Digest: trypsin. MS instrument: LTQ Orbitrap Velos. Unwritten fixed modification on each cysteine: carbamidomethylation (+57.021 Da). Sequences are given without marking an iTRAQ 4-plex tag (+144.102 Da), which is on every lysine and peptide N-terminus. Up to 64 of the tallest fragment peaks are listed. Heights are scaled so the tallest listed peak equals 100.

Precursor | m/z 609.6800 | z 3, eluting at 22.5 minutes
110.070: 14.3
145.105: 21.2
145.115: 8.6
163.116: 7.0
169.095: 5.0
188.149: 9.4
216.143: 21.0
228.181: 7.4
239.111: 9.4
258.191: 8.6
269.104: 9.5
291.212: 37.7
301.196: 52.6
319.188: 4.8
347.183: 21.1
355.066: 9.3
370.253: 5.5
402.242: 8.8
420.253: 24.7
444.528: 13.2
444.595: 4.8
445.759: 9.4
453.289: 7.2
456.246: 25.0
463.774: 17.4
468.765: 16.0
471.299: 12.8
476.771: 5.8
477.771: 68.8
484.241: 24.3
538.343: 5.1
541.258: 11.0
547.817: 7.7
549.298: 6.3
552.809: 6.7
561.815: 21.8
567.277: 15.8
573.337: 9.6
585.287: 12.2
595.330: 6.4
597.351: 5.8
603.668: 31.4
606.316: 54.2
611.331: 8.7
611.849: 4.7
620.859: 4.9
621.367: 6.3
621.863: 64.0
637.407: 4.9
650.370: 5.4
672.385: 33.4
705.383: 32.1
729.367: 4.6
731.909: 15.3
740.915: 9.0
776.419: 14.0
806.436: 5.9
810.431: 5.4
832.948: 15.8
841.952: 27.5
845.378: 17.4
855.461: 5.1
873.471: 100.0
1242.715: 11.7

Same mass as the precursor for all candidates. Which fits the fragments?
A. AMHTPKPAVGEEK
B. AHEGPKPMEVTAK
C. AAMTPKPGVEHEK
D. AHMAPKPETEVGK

A fits best. Matched b and y fragment ions: 19 for A, 3 for B, 5 for C and 5 for D.

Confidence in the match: 99%
What each peak is: 110.070 = Imm-H, 145.105 = intact tag, 169.095 = PA internal, 188.149 = a1, 216.143 = b1, 239.111 = HT internal, 269.104 = MH internal, 291.212 = y1, 319.188 = a2, 347.183 = b2, 370.253 = PK internal, 402.242 = y2-H2O, 420.253 = y2, 453.289 = TPK-H2O internal, 456.246 = a3, 468.765 = b6-H2O^2+, 471.299 = TPK internal, 477.771 = b6^2+, 484.241 = b3, 538.343 = PKPA internal, 549.298 = y3, 552.809 = b8-H2O^2+, 561.815 = b8^2+, 567.277 = b4-H2O, 573.337 = y8^2+, 585.287 = b4, 603.668 = p-H2O^3+, 606.316 = y4, 621.863 = y9^2+, 637.407 = PKPAV internal, 672.385 = y10^2+, 705.383 = y5, 731.909 = y11-H2O^2+, 740.915 = y11^2+, 776.419 = y6, 806.436 = y12^2+, 855.461 = y7-H2O, 873.471 = y7, 1242.715 = y9